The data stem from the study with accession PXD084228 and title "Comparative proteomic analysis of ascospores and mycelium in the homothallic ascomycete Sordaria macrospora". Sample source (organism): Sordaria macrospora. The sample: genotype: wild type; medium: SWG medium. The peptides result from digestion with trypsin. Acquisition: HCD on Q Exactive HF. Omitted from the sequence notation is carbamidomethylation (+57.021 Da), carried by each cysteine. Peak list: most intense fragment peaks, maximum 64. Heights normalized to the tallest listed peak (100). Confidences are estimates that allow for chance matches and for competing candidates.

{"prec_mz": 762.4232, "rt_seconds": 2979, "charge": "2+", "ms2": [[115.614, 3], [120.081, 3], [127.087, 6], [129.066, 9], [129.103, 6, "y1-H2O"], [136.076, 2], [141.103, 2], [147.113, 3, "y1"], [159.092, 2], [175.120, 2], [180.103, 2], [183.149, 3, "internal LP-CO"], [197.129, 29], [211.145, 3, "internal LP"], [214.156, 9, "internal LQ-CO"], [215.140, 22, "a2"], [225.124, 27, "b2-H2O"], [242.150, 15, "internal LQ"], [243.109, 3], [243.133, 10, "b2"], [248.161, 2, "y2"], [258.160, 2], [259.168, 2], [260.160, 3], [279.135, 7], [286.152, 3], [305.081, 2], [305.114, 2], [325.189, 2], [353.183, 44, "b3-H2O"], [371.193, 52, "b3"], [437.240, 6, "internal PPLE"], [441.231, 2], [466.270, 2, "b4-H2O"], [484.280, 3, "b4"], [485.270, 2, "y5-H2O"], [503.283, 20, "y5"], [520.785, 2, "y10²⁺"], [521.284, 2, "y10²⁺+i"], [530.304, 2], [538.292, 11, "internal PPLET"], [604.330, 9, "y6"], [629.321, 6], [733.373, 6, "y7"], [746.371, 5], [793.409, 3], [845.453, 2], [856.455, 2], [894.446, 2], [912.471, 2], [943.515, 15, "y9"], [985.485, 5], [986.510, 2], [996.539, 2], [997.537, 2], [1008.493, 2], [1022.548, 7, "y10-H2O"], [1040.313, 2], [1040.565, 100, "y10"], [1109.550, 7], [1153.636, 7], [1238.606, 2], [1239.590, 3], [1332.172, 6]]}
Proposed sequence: ELQLPPLETPSATK
Posterior probability: 0.99
Modified residues: none | Precursor error: +5.0 ppm | Intensity explained: 72% | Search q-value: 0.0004 | Measured neutral mass: 1522.832 Da | Residues whose order the peaks leave open: E1-L2, P6-L7, P10-A12